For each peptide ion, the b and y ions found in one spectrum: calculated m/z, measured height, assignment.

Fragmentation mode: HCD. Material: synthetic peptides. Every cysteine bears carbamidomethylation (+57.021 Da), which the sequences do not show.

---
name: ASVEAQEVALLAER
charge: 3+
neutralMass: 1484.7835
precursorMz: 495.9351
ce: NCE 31
peakList:
  - [159.076, 23, "b2"]
  - [175.119, 33, "y1"]
  - [188.103, 3, "y3++"]
  - [244.645, 6, "y4++"]
  - [258.145, 6, "b3"]
  - [304.162, 10, "y2"]
  - [375.199, 87, "y3"]
  - [386.240, 1, "y7++"]
  - [387.187, 11, "b4"]
  - [458.225, 11, "b5"]
  - [488.283, 100, "y4"]
  - [586.283, 9, "b6"]
  - [601.367, 55, "y5"]
  - [672.404, 83, "y6"]
  - [715.326, 23, "b7"]
  - [771.472, 13, "y7"]
  - [814.394, 3, "b8"]
  - [885.431, 10, "b9"]
  - [900.515, 8, "y8"]
  - [998.515, 2, "b10"]
  - [1028.573, 1, "y9"]
  - [1099.611, 1, "y10"]
  - [1228.653, 1, "y11"]

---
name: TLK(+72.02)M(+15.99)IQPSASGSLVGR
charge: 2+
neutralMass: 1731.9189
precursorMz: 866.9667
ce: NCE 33
peakList:
  - [175.119, 18, "y1"]
  - [215.139, 6, "b2"]
  - [232.140, 15, "y2"]
  - [331.209, 3, "y3"]
  - [415.255, 15, "b3"]
  - [444.293, 1, "y4"]
  - [562.291, 13, "b4"]
  - [588.346, 1, "y6"]
  - [675.375, 8, "b5"]
  - [675.378, 8, "y7"]
  - [746.416, 2, "y8"]
  - [803.433, 2, "b6"]
  - [833.448, 4, "y9"]
  - [930.500, 100, "y10"]
  - [1058.555, 31, "b9"]
  - [1058.559, 31, "y11"]
  - [1171.643, 21, "y12"]
  - [1318.678, 6, "y13"]
  - [1518.794, 3, "y14"]

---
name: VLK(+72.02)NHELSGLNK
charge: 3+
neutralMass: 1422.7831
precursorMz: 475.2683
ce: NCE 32
peakList:
  - [131.081, 5, "y2++"]
  - [147.113, 64, "y1"]
  - [187.624, 1, "y3++"]
  - [213.160, 24, "b2"]
  - [259.650, 1, "y5++"]
  - [261.156, 40, "y2"]
  - [332.692, 7, "b5++"]
  - [374.240, 10, "y3"]
  - [397.214, 19, "b6++"]
  - [413.276, 4, "b3"]
  - [431.261, 8, "y4"]
  - [449.243, 16, "y8++"]
  - [453.756, 1, "b7++"]
  - [497.272, 6, "b8++"]
  - [506.265, 19, "y9++"]
  - [518.293, 25, "y5"]
  - [525.783, 1, "b9++"]
  - [606.323, 88, "y10++"]
  - [631.377, 21, "y6"]
  - [639.346, 1, "b11++"]
  - [662.865, 100, "y11++"]
  - [664.378, 15, "b5"]
  - [760.420, 12, "y7"]
  - [793.420, 3, "b6"]
  - [897.479, 17, "y8"]
  - [993.536, 1, "b8"]
  - [1011.522, 8, "y9"]
  - [1050.558, 3, "b9"]
  - [1211.638, 1, "y10"]

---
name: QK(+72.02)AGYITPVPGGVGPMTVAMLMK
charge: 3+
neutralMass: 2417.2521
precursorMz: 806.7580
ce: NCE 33
peakList:
  - [147.113, 82, "y1"]
  - [278.153, 38, "y2"]
  - [329.182, 73, "b2"]
  - [367.198, 19, "b6++"]
  - [391.237, 23, "y3"]
  - [400.219, 16, "b3"]
  - [457.241, 22, "b4"]
  - [522.278, 31, "y4"]
  - [593.315, 53, "y5"]
  - [620.304, 74, "b5"]
  - [692.383, 25, "y6"]
  - [694.859, 72, "y14++"]
  - [733.388, 26, "b6"]
  - [793.431, 67, "y7"]
  - [834.436, 55, "b7"]
  - [924.472, 17, "y8"]
  - [1014.518, 16, "b20++"]
  - [1021.524, 61, "y9"]
  - [1078.546, 99, "y10"]
  - [1177.614, 24, "y11"]
  - [1234.636, 25, "y12"]
  - [1291.657, 38, "y13"]
  - [1388.710, 100, "y14"]

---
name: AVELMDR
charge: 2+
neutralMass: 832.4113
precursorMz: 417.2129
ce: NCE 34
peakList:
  - [171.113, 28, "b2"]
  - [175.119, 100, "y1"]
  - [290.146, 11, "y2"]
  - [300.155, 3, "b3"]
  - [421.186, 23, "y3"]
  - [534.270, 31, "y4"]
  - [663.313, 66, "y5"]
  - [762.381, 4, "y6"]

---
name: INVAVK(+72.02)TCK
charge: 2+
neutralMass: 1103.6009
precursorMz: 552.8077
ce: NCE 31
peakList:
  - [147.113, 64, "y1"]
  - [228.134, 100, "b2"]
  - [327.203, 15, "b3"]
  - [398.240, 2, "b4"]
  - [497.308, 1, "b5"]

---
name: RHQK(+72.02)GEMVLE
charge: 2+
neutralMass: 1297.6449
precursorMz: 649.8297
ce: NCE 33
peakList:
  - [148.060, 14, "y1"]
  - [261.145, 26, "y2"]
  - [294.167, 6, "b2"]
  - [340.185, 7, "b5++"]
  - [404.707, 100, "b6++"]
  - [422.226, 6, "b3"]
  - [470.227, 88, "b7++"]
  - [519.761, 22, "b8++"]
  - [622.342, 7, "b4"]
  - [679.363, 3, "b5"]
  - [808.406, 44, "b6"]
  - [939.447, 53, "b7"]
  - [1038.515, 50, "b8"]
  - [1151.599, 7, "b9"]

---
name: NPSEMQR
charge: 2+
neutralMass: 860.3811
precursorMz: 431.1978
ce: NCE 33
peakList:
  - [175.119, 24, "y1"]
  - [212.103, 1, "b2"]
  - [303.178, 1, "y2"]
  - [434.218, 25, "y3"]
  - [563.261, 16, "y4"]
  - [650.293, 100, "y5"]

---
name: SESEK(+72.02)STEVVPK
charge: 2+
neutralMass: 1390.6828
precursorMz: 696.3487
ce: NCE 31
peakList:
  - [147.113, 38, "y1"]
  - [217.082, 49, "b2"]
  - [244.166, 100, "y2"]
  - [304.114, 6, "b3"]
  - [343.234, 14, "y3"]
  - [411.180, 1, "b7++"]
  - [433.157, 7, "b4"]
  - [442.302, 6, "y4"]
  - [480.274, 13, "y8++"]
  - [571.345, 1, "y5"]
  - [588.311, 5, "y10++"]
  - [672.393, 6, "y6"]
  - [759.425, 44, "y7"]
  - [821.352, 2, "b7"]
  - [959.541, 35, "y8"]
  - [1049.463, 6, "b9"]
  - [1088.583, 11, "y9"]
  - [1175.615, 16, "y10"]
  - [1304.658, 1, "y11"]

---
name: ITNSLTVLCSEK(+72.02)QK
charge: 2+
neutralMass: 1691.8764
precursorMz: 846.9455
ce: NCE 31
peakList:
  - [147.113, 57, "y1"]
  - [215.139, 60, "b2"]
  - [275.171, 45, "y2"]
  - [329.182, 53, "b3"]
  - [416.214, 100, "b4"]
  - [475.287, 80, "y3"]
  - [529.298, 16, "b5"]
  - [582.800, 2, "y9++"]
  - [604.330, 13, "y4"]
  - [630.346, 8, "b6"]
  - [639.342, 2, "y10++"]
  - [682.858, 2, "y11++"]
  - [691.362, 52, "y5"]
  - [773.893, 3, "b13++"]
  - [790.403, 4, "y13++"]
  - [842.498, 1, "b8"]
  - [851.393, 4, "y6"]

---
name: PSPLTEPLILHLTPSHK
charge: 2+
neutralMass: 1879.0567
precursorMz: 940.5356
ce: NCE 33
peakList:
  - [147.113, 22, "y1"]
  - [185.092, 18, "b2"]
  - [282.145, 13, "b3"]
  - [395.229, 15, "b4"]
  - [468.257, 45, "y4"]
  - [569.304, 15, "y5"]
  - [625.319, 13, "b6"]
  - [628.380, 9, "y11++"]
  - [682.388, 17, "y6"]
  - [743.425, 16, "y13++"]
  - [819.447, 30, "y7"]
  - [848.493, 18, "y15++"]
  - [932.531, 19, "y8"]
  - [1045.615, 15, "y9"]
  - [1255.752, 100, "y11"]
  - [1384.795, 18, "y12"]
  - [1412.815, 10, "b13"]
  - [1485.842, 25, "y13"]